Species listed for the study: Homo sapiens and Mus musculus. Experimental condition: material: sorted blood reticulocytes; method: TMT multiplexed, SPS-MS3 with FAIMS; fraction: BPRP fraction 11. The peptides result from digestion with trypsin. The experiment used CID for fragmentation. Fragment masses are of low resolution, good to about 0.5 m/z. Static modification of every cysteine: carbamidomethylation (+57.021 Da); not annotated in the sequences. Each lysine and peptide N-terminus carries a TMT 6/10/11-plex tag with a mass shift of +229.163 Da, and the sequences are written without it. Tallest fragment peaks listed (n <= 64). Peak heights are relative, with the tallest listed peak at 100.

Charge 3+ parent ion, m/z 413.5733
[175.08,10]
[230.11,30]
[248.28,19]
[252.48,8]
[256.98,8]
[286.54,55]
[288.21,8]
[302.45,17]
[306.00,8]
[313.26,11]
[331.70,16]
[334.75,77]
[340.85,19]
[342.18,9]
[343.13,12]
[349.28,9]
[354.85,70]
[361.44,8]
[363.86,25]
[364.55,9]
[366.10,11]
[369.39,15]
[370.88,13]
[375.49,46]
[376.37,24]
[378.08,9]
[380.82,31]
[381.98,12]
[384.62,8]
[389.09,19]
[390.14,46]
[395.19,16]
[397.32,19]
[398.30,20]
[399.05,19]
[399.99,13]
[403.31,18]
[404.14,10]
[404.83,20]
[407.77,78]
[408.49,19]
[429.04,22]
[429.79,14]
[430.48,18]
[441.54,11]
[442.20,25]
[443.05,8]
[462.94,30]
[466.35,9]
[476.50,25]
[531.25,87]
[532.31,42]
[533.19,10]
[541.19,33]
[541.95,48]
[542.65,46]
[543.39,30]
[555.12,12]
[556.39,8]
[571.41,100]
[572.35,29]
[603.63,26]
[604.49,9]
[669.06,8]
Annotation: 175.08 (y1 +R), 288.21 (y2 +L), 531.25 (y4 +DQ), 334.75 (y5++ +H), 343.13 (b1 +L), 442.20 (b2 +V), 571.41 (b3 +E), 354.85 (b4++ +H), 476.50 (b6++ +DQ), 543.39 (a3), 407.77 (p-H2O+++), 443.05 (b2 M+1), 572.35 (b3 M+1)
Shortlist: {"LVEHDQLR": 0.90}
Mods: only the fixed ones | Intensity explained: 36% | Protein's organism: Mus musculus | Order taken from the database: D5-Q6